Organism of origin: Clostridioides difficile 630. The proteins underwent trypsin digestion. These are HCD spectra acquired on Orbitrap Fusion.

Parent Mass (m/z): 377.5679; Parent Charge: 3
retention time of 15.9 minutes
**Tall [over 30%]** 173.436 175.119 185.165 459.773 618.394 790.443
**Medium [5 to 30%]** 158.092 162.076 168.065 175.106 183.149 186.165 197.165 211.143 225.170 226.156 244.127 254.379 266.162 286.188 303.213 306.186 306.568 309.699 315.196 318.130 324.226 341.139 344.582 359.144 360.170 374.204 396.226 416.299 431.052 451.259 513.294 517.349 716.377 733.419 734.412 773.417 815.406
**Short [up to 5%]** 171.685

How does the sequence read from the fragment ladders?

A precursor at m/z 377.5679 with charge 3+ means a neutral mass of 1129.682 Da.

For the y series, read from the C-terminus and start from water plus a proton (19.018):
y1 175.119: +156.101 = R
y2 303.213: +128.094 = K
y3 416.299: +113.086 = L/I
y4 517.349: +101.050 = T
y5 618.394: +101.045 = T
y6 733.419: +115.025 = D
y7 790.443: +57.024 = G
End of the y ladder to MH+: 340.25 = an unassigned stretch

Sequence with mass gaps: [340.25 Da]GDTTLKR. L = Leu or Ile.

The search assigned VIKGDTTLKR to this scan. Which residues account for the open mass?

- VIK: calculated 340.247, observed 340.25
The peptide's calculated mass is 1129.682 Da.

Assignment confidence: 99%
Fragment annotation:
158.092 y1-NH3
175.119 y1
185.165 a2
286.188 y2-NH3
303.213 y2
309.699 y5++
318.130 internal DTT
324.226 b3-NH3
416.299 y3
451.259 y8-NH3++
459.773 y8++
517.349 y4
618.394 y5
733.419 y6
773.417 y7-NH3
790.443 y7